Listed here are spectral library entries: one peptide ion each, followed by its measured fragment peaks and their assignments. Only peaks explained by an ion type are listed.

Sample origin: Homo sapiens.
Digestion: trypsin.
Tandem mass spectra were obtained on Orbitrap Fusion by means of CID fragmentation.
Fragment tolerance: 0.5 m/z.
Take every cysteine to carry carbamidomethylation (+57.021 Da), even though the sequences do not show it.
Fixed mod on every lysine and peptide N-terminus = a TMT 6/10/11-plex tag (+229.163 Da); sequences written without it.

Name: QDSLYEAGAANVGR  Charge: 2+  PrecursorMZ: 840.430
473.3 36 b2
474.3 3 b2 isotope
560.2 13 b3
644.2 10 y7
673.3 21 b4
715.3 33 y8
716.3 5 y8 isotope
808.3 100 a5
818.4 14 b5-H2O
819.1 7 b5-NH3
820.0 4 b5-NH3 isotope
965.4 33 b6
1007.3 23 y10
1036.4 15 b7
1164.3 11 b9
1207.3 62 y12
1208.3 13 y12 isotope
1235.4 6 b10
1322.4 19 y13
1323.3 6 y13 isotope
1349.5 6 b11
1505.7 6 b13
Posterior probability: 99%

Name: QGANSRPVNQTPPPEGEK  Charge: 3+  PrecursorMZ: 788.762
376.3 20 y1
377.4 4 y1 isotope
394.9 16 y5++
422.6 10 b6++
487.3 4 y2-H2O
505.2 5 y2
562.3 39 y3
563.3 11 y3 isotope
577.6 11 b9++
600.3 5 b4
641.6 24 b10++
682.8 15 b11-H2O++
692.1 100 b11++
740.8 17 b12++
826.3 11 b6-NH3
885.3 34 y6
886.3 19 y6 isotope
902.2 29 b15++
940.6 4 b7
965.4 4 y7-NH3
982.2 55 y7
983.3 40 y7 isotope
995.2 29 b17++ or y17-H2O++
1004.2 53 y17++
1022.5 4 b8-NH3
1083.3 14 y8
1084.3 4 y8 isotope
1382.6 31 b11
1383.6 26 b11 isotope
Posterior probability: 99%

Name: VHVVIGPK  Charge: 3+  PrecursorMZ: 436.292
237.1 28 y2++
283.3 19 b3++
322.2 15 y4++
332.9 52 b4++
389.5 42 b5++
418.0 100 b6++
421.3 12 y6++
473.3 37 y2
474.3 8 y2 isotope
530.3 36 y3
531.4 6 y3 isotope
565.4 7 b3
643.7 24 y4
664.5 17 b4
Posterior probability: 99%

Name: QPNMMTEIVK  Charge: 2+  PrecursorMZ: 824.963
330.3 11 a1
358.3 30 b1
359.1 4 b1 isotope
376.3 27 y1
377.2 3 y1 isotope
475.4 16 y2
569.3 5 b3
588.4 16 y3
672.3 6 a4
699.3 3 y4-H2O
700.3 12 b4
717.3 8 y4
816.2 26 precursor-H2O++
818.4 4 y5
949.6 18 y6
1061.2 13 b7
1062.3 5 b7 isotope
1174.3 14 b8
1175.5 4 b8 isotope
1273.4 21 b9
1274.3 9 b9 isotope
1291.5 100 y9
1292.7 31 y9 isotope
Posterior probability: 99%

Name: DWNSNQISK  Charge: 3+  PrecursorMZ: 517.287
288.7 4 y3++
353.0 6 y4++
366.8 3 b4++
376.3 14 y1
377.4 1 y1 isotope
409.8 4 y5++
414.9 5 b5-H2O++
423.9 4 b5++
463.3 100 y2
464.3 14 y2 isotope
479.2 19 b6-H2O++ or b6-NH3++
487.9 87 b6++
501.2 49 y7-H2O++
544.5 90 b7++
576.4 29 y3
577.4 5 y3 isotope
587.9 21 b8++
645.2 6 b3
646.3 2 b3 isotope
732.2 4 b4
733.3 1 b4 isotope
846.3 4 b5
847.4 1 b5 isotope
974.2 12 b6
975.2 5 b6 isotope
Posterior probability: 90%

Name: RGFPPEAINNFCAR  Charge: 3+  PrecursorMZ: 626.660
344.2 17 b4++
392.9 16 b5++
443.4 28 b2
457.4 73 b6++
493.0 69 b7++
549.5 47 b8++
553.3 23 y4
562.3 18 a3
573.3 35 b3-NH3
574.4 17 b3-NH3 isotope
590.5 100 b3
596.3 18 y10++
663.4 45 b10++
667.1 49 y5
736.8 19 b11++
781.2 67 y6
782.3 15 y6 isotope
1094.3 21 y9
Posterior probability: 99%